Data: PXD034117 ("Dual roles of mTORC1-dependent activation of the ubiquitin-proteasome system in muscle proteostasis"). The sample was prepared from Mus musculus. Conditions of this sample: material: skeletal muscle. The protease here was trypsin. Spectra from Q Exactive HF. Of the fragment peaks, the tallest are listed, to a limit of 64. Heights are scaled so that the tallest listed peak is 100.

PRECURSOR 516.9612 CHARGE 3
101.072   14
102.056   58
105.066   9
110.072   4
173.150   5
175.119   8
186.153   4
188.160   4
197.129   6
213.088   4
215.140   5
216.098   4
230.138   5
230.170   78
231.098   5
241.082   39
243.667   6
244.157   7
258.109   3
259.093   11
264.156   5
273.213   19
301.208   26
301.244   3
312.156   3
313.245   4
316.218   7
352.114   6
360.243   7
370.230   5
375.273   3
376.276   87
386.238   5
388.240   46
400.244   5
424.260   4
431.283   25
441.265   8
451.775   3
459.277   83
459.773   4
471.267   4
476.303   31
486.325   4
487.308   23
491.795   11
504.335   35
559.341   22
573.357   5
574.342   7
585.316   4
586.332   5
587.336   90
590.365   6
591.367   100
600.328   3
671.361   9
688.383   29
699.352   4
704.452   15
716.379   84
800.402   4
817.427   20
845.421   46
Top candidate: (tmt)-ASAQEEISQK(tmt)
Confidence in the match: high
Next best: none close
Molecular formula: C60[13C]8H115N15[15N]2O23 | Error: +3.7 ppm | Explained intensity: 84% | Bonds covered: 9 of 9 | Protein match: Titin (Ttn, A2ASS6) | Location: 34755-34764 | Precursor neutral mass: 1547.862 Da
Annotated peaks: [(101.07, "immonium Q"), (102.06, "immonium E"), (216.10, "int SQ"), (230.17, "whole tag"), (231.10, "int EE-CO"), (241.08, "int EE-H2O"), (244.16, "y2-NH3++"), (258.11, "int QE"), (259.09, "int EE"), (273.21, "a1"), (301.21, "b1"), (360.24, "a2"), (370.23, "b2-H2O"), (376.28, "y1"), (388.24, "b2"), (431.28, "a3"), (441.27, "b3-H2O"), (459.28, "b3"), (486.33, "y2-H2O"), (487.31, "y2-NH3"), (504.34, "y2"), (559.34, "a4"), (573.36, "y3-H2O"), (574.34, "y3-NH3"), (587.34, "b4"), (591.37, "y3"), (688.38, "a5"), (699.35, "b5-NH3"), (704.45, "y4"), (716.38, "b5"), (817.43, "a6"), (845.42, "b6")]